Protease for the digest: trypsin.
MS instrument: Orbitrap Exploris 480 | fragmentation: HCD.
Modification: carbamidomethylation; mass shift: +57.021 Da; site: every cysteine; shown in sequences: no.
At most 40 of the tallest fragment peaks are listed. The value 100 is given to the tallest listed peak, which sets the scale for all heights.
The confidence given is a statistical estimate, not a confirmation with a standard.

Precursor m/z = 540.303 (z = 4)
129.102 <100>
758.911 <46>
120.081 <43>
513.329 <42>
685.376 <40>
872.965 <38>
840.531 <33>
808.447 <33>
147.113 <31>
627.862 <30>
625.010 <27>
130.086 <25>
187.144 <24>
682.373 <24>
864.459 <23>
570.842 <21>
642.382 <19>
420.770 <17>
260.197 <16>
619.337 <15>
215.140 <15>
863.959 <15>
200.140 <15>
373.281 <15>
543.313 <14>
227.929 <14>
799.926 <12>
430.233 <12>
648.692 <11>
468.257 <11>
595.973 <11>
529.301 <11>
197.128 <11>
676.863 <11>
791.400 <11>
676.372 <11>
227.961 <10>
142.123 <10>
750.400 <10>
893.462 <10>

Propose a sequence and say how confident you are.
LTAKEVFDNDGKPRVDILK, 99%

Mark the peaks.
129.102 is y(1)-18, 758.911 is y(13)^2, 120.081 is imm F, 513.329 is y(9)^2, 685.376 is y(12)^2, 872.965 is y(15)^2, 840.531 is y(7), 808.447 is y(14)^2, 147.113 is y(1), 627.862 is y(11)^2, 625.010 is y(16)^3, 130.086 is y(1)-17, 187.144 is y(3)^2, 682.373 is y(18)^3, 864.459 is y(15)-17^2, 570.842 is y(10)^2, 642.382 is b(6), 420.770 is y(7)^2, 260.197 is y(2), 215.140 is b(2), 863.959 is y(15)-18^2, 200.140 is int AK, 373.281 is y(3), 543.313 is b(5), 799.926 is y(14)-17^2, 430.233 is int TAKE, 648.692 is y(17)^3, 468.257 is int PRVD, 595.973 is b(16)^3, 197.128 is b(2)-18, 676.863 is y(12)-17^2, 676.372 is y(12)-18^2, 750.400 is y(13)-17^2, 893.462 is b(16)^2

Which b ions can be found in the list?
b2, b5, b6 and b16.

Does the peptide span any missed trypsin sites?
Yes, 2: after K4 and R14.

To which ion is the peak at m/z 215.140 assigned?
m/z 215.140 is labelled b(2), which refers to the first 2 residues (LT), charge 1+.